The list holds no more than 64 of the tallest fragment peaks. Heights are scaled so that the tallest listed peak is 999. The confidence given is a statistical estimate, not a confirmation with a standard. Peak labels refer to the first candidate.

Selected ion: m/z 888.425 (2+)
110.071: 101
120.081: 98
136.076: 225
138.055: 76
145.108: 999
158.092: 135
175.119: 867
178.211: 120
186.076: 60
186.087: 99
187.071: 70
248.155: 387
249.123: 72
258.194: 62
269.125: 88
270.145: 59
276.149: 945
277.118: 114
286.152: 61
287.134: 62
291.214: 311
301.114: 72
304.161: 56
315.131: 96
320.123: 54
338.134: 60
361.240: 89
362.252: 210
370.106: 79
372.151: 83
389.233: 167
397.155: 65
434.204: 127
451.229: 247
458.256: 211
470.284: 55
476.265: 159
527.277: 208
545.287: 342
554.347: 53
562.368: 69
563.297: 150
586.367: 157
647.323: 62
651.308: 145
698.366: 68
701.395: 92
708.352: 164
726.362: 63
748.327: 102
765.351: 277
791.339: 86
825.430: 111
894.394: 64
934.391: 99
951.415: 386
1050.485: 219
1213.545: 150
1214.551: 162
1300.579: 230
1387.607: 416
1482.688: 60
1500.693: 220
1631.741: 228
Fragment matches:
175.119  y1+ +R
304.161  y2+ +E
451.229  y3+ +F
651.308  y5+ +AE
765.351  y6+ +N
894.394  y7+ +E
951.415  y8+ +G
1050.485  y9+ +V
1213.545  y10+ +Y
1300.579  y11+ +S
1387.607  y12+ +S
1500.693  y13+ +I
276.149  b1+ +[iTRAQ4plex]-M
389.233  b2+ +I
476.265  b3+ +S
563.297  b4+ +S
726.362  b5+ +Y
825.430  b6+ +V
158.092  y1-NH3+
286.152  y2-H2O+
287.134  y2-NH3+
434.204  y3-NH3+
748.327  y6-NH3+
934.391  y8-NH3+
1482.688  y13-H2O+
458.256  b3-H2O+
545.287  b4-H2O+
708.352  b5-H2O+
248.155  a1+
361.240  a2+
698.366  a5+
186.087  int NA
187.071  int GE
249.123  int EF-CO
277.118  int EF
301.114  int GEN
315.131  int ENA
320.123  int SSY-H2O
338.134  int SSY
372.151  int GENA
120.081  imm. F
136.076  imm. Y
145.108  whole tag
1214.551  y10+ isotope
Peptide matches: {"[iTRAQ4plex]-MISSYVGENAEFER": "near certain, 99%"}
Formula: C74[13C]3H118N19[15N]O26S | Theoretical neutral mass: 1774.8318 Da | Intensity explained: 80% | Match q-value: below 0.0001 | Protein's organism: Mus musculus | Residues the ladder does not order: A10-E11

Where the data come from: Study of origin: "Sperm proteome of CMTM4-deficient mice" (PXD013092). Organism of origin: Mus musculus. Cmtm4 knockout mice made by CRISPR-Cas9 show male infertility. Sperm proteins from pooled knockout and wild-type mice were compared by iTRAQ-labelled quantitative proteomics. Conditions of this sample: material: sperm; itraq mix: Cmtm4 knockout and wild type. Peptides were produced with trypsin as the protease. Source instrument: Q Exactive.